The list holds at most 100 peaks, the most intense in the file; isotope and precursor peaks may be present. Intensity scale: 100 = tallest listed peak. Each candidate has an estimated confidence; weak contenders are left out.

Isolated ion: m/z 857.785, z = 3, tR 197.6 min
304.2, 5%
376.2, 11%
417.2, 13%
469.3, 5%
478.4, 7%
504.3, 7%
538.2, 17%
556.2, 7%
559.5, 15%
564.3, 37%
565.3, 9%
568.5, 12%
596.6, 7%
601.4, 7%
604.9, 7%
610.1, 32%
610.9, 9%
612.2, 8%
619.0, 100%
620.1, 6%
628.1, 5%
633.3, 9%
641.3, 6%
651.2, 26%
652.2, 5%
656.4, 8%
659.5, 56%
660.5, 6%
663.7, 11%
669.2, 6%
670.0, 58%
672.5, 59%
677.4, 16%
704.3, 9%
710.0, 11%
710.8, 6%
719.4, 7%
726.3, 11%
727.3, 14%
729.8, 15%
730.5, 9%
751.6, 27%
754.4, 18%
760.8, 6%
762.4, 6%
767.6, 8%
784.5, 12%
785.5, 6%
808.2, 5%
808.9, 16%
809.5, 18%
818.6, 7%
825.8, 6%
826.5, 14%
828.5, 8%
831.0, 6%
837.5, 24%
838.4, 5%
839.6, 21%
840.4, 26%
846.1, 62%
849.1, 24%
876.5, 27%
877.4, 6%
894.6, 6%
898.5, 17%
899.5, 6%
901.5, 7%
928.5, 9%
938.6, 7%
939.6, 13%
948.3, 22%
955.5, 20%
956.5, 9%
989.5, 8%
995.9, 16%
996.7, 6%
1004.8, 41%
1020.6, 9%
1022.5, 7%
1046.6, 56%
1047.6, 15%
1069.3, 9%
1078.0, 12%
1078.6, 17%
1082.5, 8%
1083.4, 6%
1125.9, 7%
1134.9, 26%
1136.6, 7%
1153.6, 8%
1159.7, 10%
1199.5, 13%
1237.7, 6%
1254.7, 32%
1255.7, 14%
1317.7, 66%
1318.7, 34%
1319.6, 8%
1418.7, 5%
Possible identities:
1. [TMT6plex]-IIAEGANGPTTPEADK[Succinyl]IFLER | strong, 85%
PTMs: a TMT 6/10/11-plex tag on the N-terminus and succinylation on K16
Backbone bonds with an ion: 12 of 20
From protein: Glutamate dehydrogenase 1, mitochondrial (Glud1, P10860)
Precursor neutral mass: 2570.333 Da
Order not shown by the fragments: I1-E4, G5-A6, P9-T10, P12-A14, D15-K16
Labelled peaks:
b11-H2O^2+: 619.0
y10: 1317.7
y10^2+: 659.5
b17^2+: 1004.8
y4: 564.3
y10 iso1: 1318.7
b11: 1254.7
y12-H2O^2+: 751.6
b19^2+: 1134.9
y14^2+: 837.5
b16^2+: 948.3
b8: 955.5
b7: 898.5
y5: 677.4
y13^2+: 808.9
b11 iso1: 1255.7
b20^2+: 1199.5
y3: 417.2
b10-H2O^2+: 568.5
b6: 784.5
b18^2+: 1078.0
y11^2+: 710.0
y4 iso1: 565.3
b8 iso1: 956.5
y7: 1020.6
b10: 1153.6
b4: 656.4
b8-NH3: 938.6
y15^2+: 894.6
b7 iso1: 899.5
b6 iso1: 785.5
y2: 304.2
y11: 1418.7

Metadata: Source organism: Rattus norvegicus. Enzyme used for proteolysis: trypsin. Mass spectrometer Orbitrap Fusion Lumos, fragmentation CID. Expect fragment mass errors of up to 0.5 m/z.